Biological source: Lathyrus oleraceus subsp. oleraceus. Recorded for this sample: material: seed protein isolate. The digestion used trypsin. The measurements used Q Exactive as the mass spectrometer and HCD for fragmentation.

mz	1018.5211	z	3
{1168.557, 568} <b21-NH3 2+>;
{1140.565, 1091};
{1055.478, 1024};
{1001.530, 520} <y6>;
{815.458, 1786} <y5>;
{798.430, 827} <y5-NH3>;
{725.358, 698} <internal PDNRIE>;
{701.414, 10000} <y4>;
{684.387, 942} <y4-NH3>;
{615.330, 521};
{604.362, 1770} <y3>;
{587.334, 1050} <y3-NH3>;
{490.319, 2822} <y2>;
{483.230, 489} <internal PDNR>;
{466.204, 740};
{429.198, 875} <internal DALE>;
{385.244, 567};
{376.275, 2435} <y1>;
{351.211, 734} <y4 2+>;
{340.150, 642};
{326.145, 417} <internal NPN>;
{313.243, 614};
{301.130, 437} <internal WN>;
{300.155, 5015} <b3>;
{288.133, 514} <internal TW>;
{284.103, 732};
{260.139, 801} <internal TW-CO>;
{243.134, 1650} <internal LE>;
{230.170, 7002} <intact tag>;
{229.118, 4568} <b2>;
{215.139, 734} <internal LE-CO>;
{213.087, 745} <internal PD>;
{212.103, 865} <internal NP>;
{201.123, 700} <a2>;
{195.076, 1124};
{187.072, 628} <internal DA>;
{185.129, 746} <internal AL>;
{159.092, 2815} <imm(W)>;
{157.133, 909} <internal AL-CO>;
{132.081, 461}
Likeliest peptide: LDALEPDNRIESEGGLIETWNPNNK(tmt) (prob. 90%)
Modifications: a TMT 6/10/11-plex tag on K25 | Calculated monoisotopic mass: 3052.5304 Da | Precursor error: +3.6 ppm | Explained intensity: 88% | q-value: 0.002 | Precursor neutral mass: 3052.541 Da | Stretches of unproven order: L1-D2, L4-T19